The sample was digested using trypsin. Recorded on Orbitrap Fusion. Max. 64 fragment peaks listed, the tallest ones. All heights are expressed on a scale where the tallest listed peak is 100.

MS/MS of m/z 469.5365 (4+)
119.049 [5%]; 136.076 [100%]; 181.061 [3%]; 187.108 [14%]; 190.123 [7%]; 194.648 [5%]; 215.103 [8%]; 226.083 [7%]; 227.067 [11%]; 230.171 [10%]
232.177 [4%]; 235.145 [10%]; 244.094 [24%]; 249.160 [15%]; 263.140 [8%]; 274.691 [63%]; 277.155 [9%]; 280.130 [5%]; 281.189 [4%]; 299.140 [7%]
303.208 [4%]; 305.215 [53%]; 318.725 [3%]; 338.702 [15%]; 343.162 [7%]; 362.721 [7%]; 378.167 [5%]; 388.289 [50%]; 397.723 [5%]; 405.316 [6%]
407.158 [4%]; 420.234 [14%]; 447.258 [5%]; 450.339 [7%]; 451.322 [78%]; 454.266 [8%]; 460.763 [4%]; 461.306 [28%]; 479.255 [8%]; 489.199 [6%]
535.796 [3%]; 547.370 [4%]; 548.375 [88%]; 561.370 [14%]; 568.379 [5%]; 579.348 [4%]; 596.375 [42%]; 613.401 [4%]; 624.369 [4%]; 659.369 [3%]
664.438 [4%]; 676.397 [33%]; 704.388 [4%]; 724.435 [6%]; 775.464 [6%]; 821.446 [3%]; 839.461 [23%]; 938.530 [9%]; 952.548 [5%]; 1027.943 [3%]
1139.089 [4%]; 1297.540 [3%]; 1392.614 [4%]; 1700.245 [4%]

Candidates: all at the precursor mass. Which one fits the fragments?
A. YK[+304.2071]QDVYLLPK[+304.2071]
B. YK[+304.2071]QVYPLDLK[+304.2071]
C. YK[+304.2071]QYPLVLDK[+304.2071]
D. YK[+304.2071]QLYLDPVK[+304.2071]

Final answer: A, YK[+304.2071]QDVYLLPK[+304.2071]. Tally of matched b and y ions: 9 for A, 4 for B, 4 for C and 4 for D.

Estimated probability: 0.99
What each peak is:
Imm-Y: 136.076
y2: 548.375
y1: 451.322
y2++: 274.691
cleaved tag: 305.215
b2: 596.375
internal-K[+304.2071]QD: 676.397
internal-QD: 244.094
b4: 839.461
internal-YL-CO: 249.160
internal-DV-CO: 187.108
b4++: 420.234
internal-K[+304.2071]Q: 561.370
internal-VY-CO: 235.145
b5: 938.530
internal-YL: 277.155
internal-DV: 215.103
internal-VY: 263.140
b3++: 362.721
internal-QDV: 343.162
b3: 724.435
internal-K[+304.2071]QDV: 775.464
internal-DVY: 378.167
a2: 568.379
b2-NH3: 579.348
b5-H2O++: 460.763
b4-H2O: 821.446